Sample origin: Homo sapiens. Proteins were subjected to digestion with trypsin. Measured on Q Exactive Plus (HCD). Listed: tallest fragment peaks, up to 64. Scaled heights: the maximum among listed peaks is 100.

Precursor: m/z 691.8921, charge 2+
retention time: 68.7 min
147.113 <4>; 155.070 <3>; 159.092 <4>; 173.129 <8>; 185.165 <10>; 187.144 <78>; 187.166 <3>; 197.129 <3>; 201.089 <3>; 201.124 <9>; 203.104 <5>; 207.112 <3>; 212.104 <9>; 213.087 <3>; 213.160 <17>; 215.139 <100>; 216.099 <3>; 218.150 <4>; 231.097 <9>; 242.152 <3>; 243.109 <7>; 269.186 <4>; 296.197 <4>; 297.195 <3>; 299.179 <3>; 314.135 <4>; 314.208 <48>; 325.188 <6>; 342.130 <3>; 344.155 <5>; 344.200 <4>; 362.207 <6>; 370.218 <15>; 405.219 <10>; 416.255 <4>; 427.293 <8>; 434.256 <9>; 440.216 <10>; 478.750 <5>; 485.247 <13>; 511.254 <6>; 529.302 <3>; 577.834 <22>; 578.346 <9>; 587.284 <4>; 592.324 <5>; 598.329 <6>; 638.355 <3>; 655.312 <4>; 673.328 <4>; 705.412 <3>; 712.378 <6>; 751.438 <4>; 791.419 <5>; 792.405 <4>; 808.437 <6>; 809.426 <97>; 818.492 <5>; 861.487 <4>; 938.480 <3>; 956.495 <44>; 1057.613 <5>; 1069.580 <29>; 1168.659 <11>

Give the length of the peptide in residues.
Its length is 13 residues.

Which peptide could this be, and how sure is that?
TLVLFPNIDAGSK(+8.01)
Probability correct: 0.99

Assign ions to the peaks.
internal LV-CO 185.165
a(2) 187.144
b(2)-H2O 197.129
internal PN 212.104
internal LV 213.160
b(2) 215.139
internal AGS 216.099
b(3)-H2O 296.197
y(3) 299.179
b(3) 314.208
internal PNI 325.188
y(4) 370.218
y(8) 2+ 405.219
b(4) 427.293
internal PNID 440.216
y(9) 2+ 478.750
y(5) 485.247
internal PNIDA 511.254
y(6) 598.329
y(7) 712.378
y(8)-H2O 791.419
y(8)-NH3 792.405
y(8) 809.426
y(9)-H2O 938.480
y(9) 956.495
y(10) 1069.580
y(11) 1168.659

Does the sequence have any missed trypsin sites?
None present.